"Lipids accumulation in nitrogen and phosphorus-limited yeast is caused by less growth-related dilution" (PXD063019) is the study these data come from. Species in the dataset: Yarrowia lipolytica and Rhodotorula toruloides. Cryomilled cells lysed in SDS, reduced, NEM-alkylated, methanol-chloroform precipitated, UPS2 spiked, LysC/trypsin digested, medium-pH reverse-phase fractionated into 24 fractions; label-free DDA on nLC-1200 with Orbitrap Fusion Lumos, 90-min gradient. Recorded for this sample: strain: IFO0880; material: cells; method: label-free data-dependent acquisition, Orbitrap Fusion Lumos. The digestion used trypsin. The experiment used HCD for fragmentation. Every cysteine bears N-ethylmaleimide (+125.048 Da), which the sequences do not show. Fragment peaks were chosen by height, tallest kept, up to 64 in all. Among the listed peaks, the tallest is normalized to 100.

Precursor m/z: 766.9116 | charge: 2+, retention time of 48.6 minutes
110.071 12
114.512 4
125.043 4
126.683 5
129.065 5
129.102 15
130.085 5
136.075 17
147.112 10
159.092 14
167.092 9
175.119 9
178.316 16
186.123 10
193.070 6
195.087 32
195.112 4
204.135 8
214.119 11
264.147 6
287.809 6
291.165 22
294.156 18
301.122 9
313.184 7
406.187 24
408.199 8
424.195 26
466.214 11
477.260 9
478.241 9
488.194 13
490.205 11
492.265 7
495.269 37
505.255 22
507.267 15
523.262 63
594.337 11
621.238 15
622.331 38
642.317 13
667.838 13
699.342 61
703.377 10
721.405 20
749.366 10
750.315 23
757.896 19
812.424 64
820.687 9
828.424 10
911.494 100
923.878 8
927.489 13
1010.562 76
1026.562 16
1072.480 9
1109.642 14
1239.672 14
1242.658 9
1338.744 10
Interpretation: not identified
Precursor neutral mass: 1531.809 Da